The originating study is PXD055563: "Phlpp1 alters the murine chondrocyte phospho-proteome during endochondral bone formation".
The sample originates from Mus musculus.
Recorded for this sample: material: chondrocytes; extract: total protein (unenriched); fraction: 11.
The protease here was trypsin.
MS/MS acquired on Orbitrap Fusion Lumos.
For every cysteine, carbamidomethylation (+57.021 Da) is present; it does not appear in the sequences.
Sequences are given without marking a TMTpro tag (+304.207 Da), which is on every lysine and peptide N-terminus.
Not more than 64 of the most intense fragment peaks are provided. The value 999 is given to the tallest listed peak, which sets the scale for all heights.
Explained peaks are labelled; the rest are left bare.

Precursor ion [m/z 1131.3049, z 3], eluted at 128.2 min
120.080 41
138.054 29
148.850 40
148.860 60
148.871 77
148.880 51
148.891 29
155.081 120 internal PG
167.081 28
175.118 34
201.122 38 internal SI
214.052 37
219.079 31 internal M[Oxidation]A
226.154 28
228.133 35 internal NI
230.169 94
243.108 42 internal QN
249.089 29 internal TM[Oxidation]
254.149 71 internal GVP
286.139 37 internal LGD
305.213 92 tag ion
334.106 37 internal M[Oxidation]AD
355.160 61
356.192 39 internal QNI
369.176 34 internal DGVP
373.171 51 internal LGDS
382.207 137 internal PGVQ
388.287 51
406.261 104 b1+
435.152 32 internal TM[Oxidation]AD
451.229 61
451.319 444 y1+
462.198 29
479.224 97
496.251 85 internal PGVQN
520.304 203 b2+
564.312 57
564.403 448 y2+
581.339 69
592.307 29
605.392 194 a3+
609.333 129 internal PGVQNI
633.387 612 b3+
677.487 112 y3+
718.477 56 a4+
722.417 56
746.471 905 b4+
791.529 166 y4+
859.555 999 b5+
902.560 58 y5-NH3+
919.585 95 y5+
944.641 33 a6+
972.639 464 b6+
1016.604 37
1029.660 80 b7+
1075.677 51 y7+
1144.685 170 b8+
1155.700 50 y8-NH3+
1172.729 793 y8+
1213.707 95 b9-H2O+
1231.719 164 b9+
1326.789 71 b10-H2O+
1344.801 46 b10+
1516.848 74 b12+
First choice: TNIILLGDSIGDLTM[Oxidation]ADGVPGVQNILK
How sure: 0.99
Runners-up: none
Modifications: oxidation on M15
Chemical formula: C137[13C]14H257N33[15N]4O47S
Theoretical neutral mass: 3390.8929 Da
Precursor mass error: -0.0 ppm
Intensity explained: 87%
Cleavages seen: 18 of 26
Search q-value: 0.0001
Taxon: Mus musculus
Neutral mass: 3390.893 Da
Residues the ladder does not order: G11-D12, L13-V19, G21-V22